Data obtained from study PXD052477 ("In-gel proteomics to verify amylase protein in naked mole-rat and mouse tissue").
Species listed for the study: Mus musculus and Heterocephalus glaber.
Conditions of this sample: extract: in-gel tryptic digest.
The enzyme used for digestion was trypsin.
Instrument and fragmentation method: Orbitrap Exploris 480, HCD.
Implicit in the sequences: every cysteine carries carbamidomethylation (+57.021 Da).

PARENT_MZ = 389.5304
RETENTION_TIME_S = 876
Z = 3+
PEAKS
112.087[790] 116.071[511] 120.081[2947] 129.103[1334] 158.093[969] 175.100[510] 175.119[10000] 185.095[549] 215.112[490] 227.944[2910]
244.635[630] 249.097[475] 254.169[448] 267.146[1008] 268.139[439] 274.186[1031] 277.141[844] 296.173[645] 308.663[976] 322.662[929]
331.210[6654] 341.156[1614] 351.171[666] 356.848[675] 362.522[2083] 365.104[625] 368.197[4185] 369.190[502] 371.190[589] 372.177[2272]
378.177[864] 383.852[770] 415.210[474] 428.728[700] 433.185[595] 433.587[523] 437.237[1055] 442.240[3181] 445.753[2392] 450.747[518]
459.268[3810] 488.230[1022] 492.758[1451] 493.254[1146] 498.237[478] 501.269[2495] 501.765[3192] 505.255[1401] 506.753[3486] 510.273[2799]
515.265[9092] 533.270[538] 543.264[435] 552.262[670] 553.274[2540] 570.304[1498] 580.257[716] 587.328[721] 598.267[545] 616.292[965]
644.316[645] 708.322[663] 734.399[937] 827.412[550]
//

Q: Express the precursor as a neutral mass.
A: 1165.569 Da, which is the difference m/z − 1.00728 multiplied by 3.

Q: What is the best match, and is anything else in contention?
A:
1) M(+15.99)ERFQQGVR | near certain

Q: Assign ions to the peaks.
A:
  175.12 y1
  274.19 y2
  331.21 y3
  459.27 y4
  587.33 y5
  734.40 y6
  445.75 y7(2+)
  510.27 y8(2+)
  433.19 b3
  580.26 b4
  708.32 b5
  158.09 y1-17
  442.24 y4-17
  570.30 y5-17
  437.24 y7-17(2+)
  501.27 y8-18(2+)
  501.77 y8-17(2+)
  369.19 b3-64
  644.32 b5-64
  488.23 b8-17(2+)
  552.26 a4
  368.20 prec-64(3+)
  383.85 prec-17(3+)
  112.09 imm. R-17
  120.08 imm. F

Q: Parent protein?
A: Amino acid transporter (SLC1A3, A0A0P6J8Q5, Heterocephalus glaber), residues 15 to 23.

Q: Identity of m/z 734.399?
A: m/z 734.399: y6, the last 6 residues (FQQGVR), charge 1+.

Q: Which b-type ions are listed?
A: b3, b4 and b5.

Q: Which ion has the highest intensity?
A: That peak, m/z 175.119, is y1: the last residue (R), charge 1+.